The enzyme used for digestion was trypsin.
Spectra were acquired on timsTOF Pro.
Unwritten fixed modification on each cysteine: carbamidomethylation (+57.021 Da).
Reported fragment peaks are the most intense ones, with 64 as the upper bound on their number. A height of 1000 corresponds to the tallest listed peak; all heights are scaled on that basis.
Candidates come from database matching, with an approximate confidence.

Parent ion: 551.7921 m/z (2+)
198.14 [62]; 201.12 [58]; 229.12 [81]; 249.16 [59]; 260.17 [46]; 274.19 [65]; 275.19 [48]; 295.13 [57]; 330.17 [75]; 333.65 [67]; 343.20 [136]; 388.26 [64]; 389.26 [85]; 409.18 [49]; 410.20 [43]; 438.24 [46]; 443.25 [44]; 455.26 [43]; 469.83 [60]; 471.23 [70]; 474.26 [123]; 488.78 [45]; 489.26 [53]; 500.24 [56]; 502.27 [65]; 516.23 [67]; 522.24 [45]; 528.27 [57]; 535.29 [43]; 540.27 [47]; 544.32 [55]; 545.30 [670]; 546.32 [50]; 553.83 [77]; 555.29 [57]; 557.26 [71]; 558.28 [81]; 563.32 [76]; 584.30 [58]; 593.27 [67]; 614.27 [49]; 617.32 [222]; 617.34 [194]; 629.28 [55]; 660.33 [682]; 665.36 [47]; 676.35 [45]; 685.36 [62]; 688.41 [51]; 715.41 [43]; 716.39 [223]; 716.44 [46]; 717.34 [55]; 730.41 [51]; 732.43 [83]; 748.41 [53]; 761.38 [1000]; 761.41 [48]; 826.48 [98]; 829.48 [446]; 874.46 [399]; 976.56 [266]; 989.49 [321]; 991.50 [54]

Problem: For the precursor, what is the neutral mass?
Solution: In daltons, 1101.570, from (m/z − 1.00728) × 2.

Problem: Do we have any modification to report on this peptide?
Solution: No modifications to list.

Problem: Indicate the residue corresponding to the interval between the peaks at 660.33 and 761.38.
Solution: It works out to 101.05, which fits threonine (T) (residue mass 101.05).

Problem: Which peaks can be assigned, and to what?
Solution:
274.19  y(2)+
474.26  y(4)+
545.30  y(5)+
660.33  y(6)+
761.38  y(7)+
874.46  y(8)+
989.49  y(9)+
229.12  b(2)+
443.25  b(4)+
558.28  b(5)+
528.27  y(5)-NH3+
540.27  b(5)-H2O+
330.17  internal DIT

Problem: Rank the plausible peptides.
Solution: LDITDAAEVR (prob. 99%)

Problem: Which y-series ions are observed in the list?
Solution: y2, y4, y5, y6, y7, y8 and y9.